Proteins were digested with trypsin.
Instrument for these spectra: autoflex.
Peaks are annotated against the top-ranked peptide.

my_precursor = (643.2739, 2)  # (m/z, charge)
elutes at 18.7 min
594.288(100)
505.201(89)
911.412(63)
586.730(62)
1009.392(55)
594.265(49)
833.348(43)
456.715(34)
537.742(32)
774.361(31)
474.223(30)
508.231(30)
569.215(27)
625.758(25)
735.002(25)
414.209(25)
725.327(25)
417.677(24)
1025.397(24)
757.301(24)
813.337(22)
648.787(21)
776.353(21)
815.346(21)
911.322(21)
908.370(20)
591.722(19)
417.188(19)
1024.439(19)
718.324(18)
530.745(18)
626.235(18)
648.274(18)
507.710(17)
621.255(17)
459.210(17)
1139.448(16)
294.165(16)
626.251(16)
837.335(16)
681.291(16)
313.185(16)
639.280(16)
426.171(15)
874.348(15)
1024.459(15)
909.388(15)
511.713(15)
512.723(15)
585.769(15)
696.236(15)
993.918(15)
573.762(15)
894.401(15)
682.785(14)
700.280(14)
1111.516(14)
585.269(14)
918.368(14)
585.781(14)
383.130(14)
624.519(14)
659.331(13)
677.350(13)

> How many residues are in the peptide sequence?
10 amino acid residues.

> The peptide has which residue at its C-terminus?
K (lysine).

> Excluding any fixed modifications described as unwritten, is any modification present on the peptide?
Yes: phosphorylation on S5.

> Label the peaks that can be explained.
757.301 -> y6, 1009.392 -> y8, 505.201 -> y8^2, 586.730 -> y9^2, 414.209 -> b3, 696.236 -> b5, 911.322 -> b7, 1139.448 -> b9, 659.331 -> y6-H3PO4, 774.361 -> y7-H3PO4, 911.412 -> y8-H3PO4, 537.742 -> y9-H3PO4^2, 813.337 -> b7-H3PO4, 594.288 -> p-H3PO4^2

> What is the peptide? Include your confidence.
LYHDS[Phospho]TNIDK
Confidence: 0.90
Competing matches: LYHDST[Phospho]NIDK, probability 0.10
The site of the modification is ambiguous.

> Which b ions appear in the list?
b3, b5, b7 and b9.